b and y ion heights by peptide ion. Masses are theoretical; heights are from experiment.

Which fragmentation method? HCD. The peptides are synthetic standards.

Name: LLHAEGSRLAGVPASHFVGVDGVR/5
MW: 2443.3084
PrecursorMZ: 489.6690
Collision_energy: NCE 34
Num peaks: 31
175.1190 470 y1
227.1754 100 b2
331.2088 989 y3
364.2343 340 b3
414.2193 60 y12 3+
432.7379 90 b8 2+
435.2714 80 b4
446.2358 689 y4
447.2421 140 y13 3+
466.2492 50 y14 3+
489.2800 689 b9 2+
493.2643 270 y9 2+
524.7985 130 b10 2+
532.9584 110 b16 3+
536.7803 70 y10 2+
545.3042 150 y5
553.3093 789 b11 2+
572.2989 170 y11 2+
581.9811 110 b17 3+
602.3256 999 y6
602.8435 260 b12 2+
620.8253 280 y12 2+
621.3355 200 b6
686.8884 50 b14 2+
694.3677 330 y21 3+
701.3940 779 y7
730.4044 160 b15 2+
848.4625 569 y8
950.5131 60 b19 2+
1072.5535 70 y10
1105.6113 110 b11

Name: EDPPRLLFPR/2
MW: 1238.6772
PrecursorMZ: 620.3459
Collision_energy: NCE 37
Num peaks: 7
175.1190 30 y1
272.1717 10 y2
401.2583 20 y6 2+
449.7847 40 y7 2+
498.3111 999 y8 2+
532.3242 10 y4
645.4083 40 y5

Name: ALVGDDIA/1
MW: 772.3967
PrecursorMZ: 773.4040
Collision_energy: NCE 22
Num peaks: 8
185.1284 20 b2
284.1969 30 b3
341.2183 20 b4
456.2453 70 b5
490.2144 130 y5
571.2722 290 b6
589.2828 260 y6
684.3563 999 b7

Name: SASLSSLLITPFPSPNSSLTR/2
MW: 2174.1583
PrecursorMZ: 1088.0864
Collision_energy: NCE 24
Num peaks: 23
175.1190 30 y1
246.1084 10 b3
276.1666 30 y2
359.1925 20 b4
446.2245 20 b5
476.2827 10 y4
533.2566 30 b6
563.3148 10 y5
646.3406 120 b7
759.4247 240 b8
774.4105 60 y7
872.5088 160 b9
958.4952 220 y9
973.5565 180 b10
1070.6093 20 b11
1105.5636 30 y10
1202.6165 999 y11
1217.6776 20 b12
1303.6641 719 y12
1416.7482 240 y13
1529.8323 120 y14
1642.9163 20 y15
1729.9484 10 y16

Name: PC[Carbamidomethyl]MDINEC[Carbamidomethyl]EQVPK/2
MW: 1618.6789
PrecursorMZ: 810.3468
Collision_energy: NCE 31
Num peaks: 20
147.1128 100 y1
244.1656 999 y2
258.0907 529 b2
343.2340 90 y3
389.1312 110 b3
471.2926 30 y4
504.1581 380 b4
617.2422 120 b5
731.2851 80 b6
860.3277 100 b7
889.4084 80 y7
1003.4513 300 y8
1020.3583 30 b8
1116.5354 100 y9
1149.4010 20 b9
1231.5624 150 y10
1277.4595 90 b10
1362.6028 200 y11
1376.5280 110 b11
1522.6334 30 y12

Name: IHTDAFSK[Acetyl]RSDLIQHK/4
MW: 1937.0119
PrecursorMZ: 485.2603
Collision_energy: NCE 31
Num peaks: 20
147.1128 380 y1
251.1503 430 b2
263.1608 30 y4 2+
284.1717 230 y2
319.7029 40 y5 2+
352.1979 40 b3
412.2303 130 y3
467.2249 160 b4
498.7829 60 y8 2+
525.3143 170 y4
538.2620 400 b5
563.2969 110 y14 3+
583.8356 230 y9 2+
608.9832 60 y15 3+
627.3517 999 y10 2+
650.8177 290 b11 2+
700.8859 260 y11 2+
707.3597 130 b12 2+
736.4044 180 y12 2+
793.9179 60 y13 2+

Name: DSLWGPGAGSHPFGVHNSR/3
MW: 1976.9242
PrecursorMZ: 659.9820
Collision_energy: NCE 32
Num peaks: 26
175.1190 30 y1
203.0663 110 b2
262.1510 30 y2
316.1503 90 b3
376.1939 40 y3
457.2356 120 y8 2+
502.2296 70 b4
513.2528 160 y4
525.7650 60 y9 2+
559.2511 100 b5
569.2811 30 y10 2+
597.7917 90 y11 2+
612.3212 30 y5
633.3104 80 y12 2+
661.8210 160 y13 2+
669.3427 120 y6
710.3475 679 y14 2+
738.8582 999 y15 2+
816.4111 70 y7
831.8978 320 y16 2+
888.4399 10 y17 2+
913.4639 889 y8
1050.5228 90 y9
1137.5548 30 y10
1194.5763 70 y11
1322.6349 30 y13

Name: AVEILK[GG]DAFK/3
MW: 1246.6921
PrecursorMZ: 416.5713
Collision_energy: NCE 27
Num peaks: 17
147.1128 330 y1
171.1128 759 b2
294.1812 250 y2
300.1554 280 b3
361.6952 110 y5 2+
365.2183 310 y3
413.2395 100 b4
418.2372 490 y6 2+
474.7793 190 y7 2+
480.2453 739 y4
526.3235 20 b5
539.3006 80 y8 2+
588.8348 30 y9 2+
722.3832 829 y5
835.4672 999 y6
948.5513 140 y7
1077.5939 30 y8

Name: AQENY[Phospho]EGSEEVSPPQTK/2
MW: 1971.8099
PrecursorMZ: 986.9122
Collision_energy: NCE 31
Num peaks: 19
200.1030 140 b2
248.1605 50 y2
329.1456 50 b3
443.1885 20 b4
473.2718 150 y4
570.3246 999 y5
657.3566 460 y6
686.2181 100 b5
756.4250 90 y7
815.2607 40 b6
885.4677 100 y8
887.3644 10 y15 2+
1014.5102 50 y9
1101.5422 60 y10
1158.5637 250 y11
1217.3994 10 b10
1287.6063 170 y12
1530.6360 50 y13
1644.6788 20 y14